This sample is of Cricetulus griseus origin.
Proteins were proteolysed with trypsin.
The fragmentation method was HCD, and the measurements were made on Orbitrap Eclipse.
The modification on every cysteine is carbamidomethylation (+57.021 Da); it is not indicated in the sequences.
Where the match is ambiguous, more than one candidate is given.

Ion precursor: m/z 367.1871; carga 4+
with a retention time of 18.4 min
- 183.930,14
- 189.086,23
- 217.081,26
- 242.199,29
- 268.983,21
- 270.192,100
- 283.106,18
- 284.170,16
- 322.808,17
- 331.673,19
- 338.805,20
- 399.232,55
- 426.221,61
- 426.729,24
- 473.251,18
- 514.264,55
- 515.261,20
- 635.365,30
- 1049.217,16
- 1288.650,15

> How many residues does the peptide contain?
Residue count: 12.

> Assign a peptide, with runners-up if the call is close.
RLEDTSETHLHK, 99%

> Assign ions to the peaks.
  284.170 y2
  635.365 y5
  426.221 y7^2+
  270.192 b2
  399.232 b3
  514.264 b4
  242.199 a2
  189.086 int TS
  217.081 int DT

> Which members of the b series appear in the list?
b2, b3 and b4.